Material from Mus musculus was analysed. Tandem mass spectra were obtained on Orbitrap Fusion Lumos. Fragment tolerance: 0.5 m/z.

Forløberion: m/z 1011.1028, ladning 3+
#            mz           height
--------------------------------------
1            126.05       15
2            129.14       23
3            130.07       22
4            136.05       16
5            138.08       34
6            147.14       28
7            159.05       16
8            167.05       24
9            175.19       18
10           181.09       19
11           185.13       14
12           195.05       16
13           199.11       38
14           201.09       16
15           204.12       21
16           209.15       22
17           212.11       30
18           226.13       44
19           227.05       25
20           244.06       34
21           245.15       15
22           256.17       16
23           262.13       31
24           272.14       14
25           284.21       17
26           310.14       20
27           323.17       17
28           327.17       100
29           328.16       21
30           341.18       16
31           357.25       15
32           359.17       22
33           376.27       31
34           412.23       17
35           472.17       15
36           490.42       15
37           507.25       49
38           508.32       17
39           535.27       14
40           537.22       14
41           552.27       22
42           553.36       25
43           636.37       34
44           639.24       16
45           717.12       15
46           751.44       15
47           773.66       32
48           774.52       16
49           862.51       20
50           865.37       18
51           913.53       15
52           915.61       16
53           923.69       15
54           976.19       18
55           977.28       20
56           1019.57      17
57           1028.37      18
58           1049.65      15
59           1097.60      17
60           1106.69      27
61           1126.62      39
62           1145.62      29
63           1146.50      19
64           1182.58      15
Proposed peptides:
  ENPNDLGGWAAHGDRES[+79.9663]PADLLEMNDK | 0.99
Formula: C123H188N37O49PS
Monoisotopic mass: 3030.2815 Da
Precursor mass error: +1.7 ppm
Explained intensity: 33%
From protein: Reticulon-3 (Rtn3, Q9ES97)
Organism: Mus musculus
Measured neutral mass: 3030.287 Da
Interpreted peaks: y1-H2O = 129.14, y1 = 147.14, W immonium = 159.05, b2-H2O = 226.13, b2 = 244.06, y2 = 262.13, b3-H2O = 323.17, b3 = 341.18, y3-NH3 = 359.17, y3 = 376.27, y4 = 507.25, y4 isotope = 508.32, b5-H2O = 552.27, y5 = 636.37, y7 = 862.51, y18-H3PO4++ = 976.19, y20-H3PO4++ or a11 = 1097.60, y10 = 1145.62, y22-H3PO4++ = 1182.58